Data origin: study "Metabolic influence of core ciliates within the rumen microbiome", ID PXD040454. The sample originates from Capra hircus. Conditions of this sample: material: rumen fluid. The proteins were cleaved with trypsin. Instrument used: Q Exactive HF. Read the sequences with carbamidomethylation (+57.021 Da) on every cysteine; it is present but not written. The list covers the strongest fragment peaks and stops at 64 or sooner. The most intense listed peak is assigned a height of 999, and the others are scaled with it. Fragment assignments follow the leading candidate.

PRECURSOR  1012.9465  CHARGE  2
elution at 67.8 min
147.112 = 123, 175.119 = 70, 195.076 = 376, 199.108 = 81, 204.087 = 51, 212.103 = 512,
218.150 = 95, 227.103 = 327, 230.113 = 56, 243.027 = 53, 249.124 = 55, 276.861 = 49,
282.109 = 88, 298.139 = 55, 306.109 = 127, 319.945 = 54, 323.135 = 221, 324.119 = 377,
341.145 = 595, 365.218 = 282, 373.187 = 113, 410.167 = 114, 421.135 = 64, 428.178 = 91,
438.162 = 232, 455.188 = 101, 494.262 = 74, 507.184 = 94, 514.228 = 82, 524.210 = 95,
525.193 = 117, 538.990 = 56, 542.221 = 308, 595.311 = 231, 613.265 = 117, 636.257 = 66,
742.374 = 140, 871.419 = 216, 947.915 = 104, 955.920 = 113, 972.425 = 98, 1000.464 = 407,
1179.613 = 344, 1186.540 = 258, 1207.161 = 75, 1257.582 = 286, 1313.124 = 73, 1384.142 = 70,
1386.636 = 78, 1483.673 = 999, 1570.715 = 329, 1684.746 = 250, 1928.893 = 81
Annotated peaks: y1 (147.112), y2 (218.150), y3 (365.218), y4 (494.262), y5 (595.311), y6 (742.374), y7 (871.419), y8 (1000.464), y9 (1186.540), y10 (1257.582), y12 (1483.673), y13 (1570.715), y14 (1684.746), y16²⁺ (955.920), b2 (212.103), b3 (341.145), b4 (455.188), b5 (542.221), b2-NH3 (195.076), b3-H2O (323.135), b3-NH3 (324.119), b4-NH3 (438.162), b5-H2O (524.210), b5-NH3 (525.193), a5 (514.228), int(PE-CO) (199.108), int(PE) (227.103), int(FT) (249.124), int(PEA) (298.139), int(PENS) (428.178), int(PEAWE) (613.265)
Sequence: NPENSPEAWEEFTEFAK
Estimated probability: 99%
Intensity explained: 79%; Backbone bonds with an ion: 15 of 16; Organism: Capra hircus; Measured neutral mass: 2023.878 Da; Order not fixed by the main ion series: P6-E7